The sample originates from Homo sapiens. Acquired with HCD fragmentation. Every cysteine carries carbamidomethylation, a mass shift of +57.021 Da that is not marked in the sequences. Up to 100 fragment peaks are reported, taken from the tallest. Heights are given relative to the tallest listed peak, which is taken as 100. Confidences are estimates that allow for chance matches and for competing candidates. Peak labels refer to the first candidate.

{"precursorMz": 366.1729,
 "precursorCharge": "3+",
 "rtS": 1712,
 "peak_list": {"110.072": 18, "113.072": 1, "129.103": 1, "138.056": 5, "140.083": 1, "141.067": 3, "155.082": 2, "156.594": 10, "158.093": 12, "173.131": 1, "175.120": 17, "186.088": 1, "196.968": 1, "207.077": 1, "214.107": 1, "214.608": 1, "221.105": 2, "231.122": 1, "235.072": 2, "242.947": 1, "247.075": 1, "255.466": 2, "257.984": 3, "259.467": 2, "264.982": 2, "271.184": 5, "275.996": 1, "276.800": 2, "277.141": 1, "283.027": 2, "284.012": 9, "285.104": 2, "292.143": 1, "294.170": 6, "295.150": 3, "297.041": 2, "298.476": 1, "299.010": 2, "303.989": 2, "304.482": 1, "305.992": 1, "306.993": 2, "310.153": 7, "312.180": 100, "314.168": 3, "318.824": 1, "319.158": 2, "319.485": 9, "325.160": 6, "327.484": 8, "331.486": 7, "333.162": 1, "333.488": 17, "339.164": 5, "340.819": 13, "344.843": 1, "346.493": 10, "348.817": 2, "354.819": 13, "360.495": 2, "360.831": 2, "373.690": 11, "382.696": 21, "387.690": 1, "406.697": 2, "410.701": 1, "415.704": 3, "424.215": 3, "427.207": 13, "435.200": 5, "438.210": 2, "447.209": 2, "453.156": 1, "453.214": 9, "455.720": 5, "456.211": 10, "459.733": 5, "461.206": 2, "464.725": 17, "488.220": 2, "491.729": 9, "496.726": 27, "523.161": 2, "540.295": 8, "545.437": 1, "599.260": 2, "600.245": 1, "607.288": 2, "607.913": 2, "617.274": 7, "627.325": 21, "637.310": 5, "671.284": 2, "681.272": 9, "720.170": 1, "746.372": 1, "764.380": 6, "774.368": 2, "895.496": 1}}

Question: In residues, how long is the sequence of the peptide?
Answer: 9 residues in total.

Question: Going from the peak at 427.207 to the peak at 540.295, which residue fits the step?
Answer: The peaks are 113.088 apart, matching leucine or isoleucine (L/I) with residue mass 113.084.

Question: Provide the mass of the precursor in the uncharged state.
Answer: 1095.497 Da, where the mass equals 3 times (m/z − 1.00728).

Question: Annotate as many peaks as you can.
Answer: [(175.120, "y1 +R"), (312.180, "y2 +H"), (156.594, "y2++"), (427.207, "y3 +D"), (214.107, "y3++"), (540.295, "y4 +L"), (627.325, "y5 +S"), (314.168, "y5++"), (764.380, "y6 +H"), (382.696, "y6++"), (255.466, "y6+++"), (456.211, "y7++ +M(+15.99)"), (491.729, "y8++ +A"), (186.088, "b2 +NA"), (294.170, "y2-H2O"), (295.150, "y2-NH3"), (746.372, "y6-H2O"), (373.690, "y6-H2O++"), (424.215, "y7-CH4SO++"), (447.209, "y7-H2O++"), (459.733, "y8-CH4SO++"), (453.156, "b4-NH3"), (158.093, "a2"), (360.495, "precursor-NH3+++"), (285.104, "internal-M(+15.99)H"), (453.214, "internal-HSLD"), (110.072, "H immonium"), (360.831, "precursor-NH3+++ 13C")]

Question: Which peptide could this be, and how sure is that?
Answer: NAM(+15.99)HSLDHR (prob. 0.99)